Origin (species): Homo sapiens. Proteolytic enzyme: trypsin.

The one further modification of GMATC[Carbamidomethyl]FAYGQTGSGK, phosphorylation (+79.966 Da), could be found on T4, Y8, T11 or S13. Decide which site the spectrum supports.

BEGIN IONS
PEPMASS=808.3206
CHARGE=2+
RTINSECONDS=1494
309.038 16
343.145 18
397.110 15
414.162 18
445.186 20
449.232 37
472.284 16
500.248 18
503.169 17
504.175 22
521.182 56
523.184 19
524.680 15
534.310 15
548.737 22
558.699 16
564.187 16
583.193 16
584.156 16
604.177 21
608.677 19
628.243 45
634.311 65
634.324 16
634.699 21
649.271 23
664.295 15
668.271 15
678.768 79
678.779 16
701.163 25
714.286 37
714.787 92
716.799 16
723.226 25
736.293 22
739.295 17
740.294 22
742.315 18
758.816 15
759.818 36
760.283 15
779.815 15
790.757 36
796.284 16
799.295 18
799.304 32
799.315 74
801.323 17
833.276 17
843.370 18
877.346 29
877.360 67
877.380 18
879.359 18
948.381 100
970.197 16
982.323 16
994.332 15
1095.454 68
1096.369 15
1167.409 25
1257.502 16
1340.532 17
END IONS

Modified at Y8: GMATC[Carbamidomethyl]FAY[Phospho]GQTGSGK. With the modification on Y8 there is a fit to y5 at 449.232, y7 at 634.311 and b10 at 1167.409; with it on T11 there is not. Looking at b5 at 521.182, y9 at 948.381 and y10 at 1095.454, the match is with Y8, not with T4. The assignment to Y8 agrees with y5 at 449.232, y7 at 634.311 and b10 at 1167.409, while the assignment to S13 does not.

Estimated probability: 99%
Ions assigned:
449.232	y5
634.311	y7
877.346	y8
948.381	y9
1095.454	y10
628.243	y11++
678.768	y12++
714.286	y13++
779.815	y14++
521.182	b5
739.295	b7
982.323	b8
1167.409	b10
343.145	b4-H2O
503.169	b5-H2O
799.315	precursor-H2O++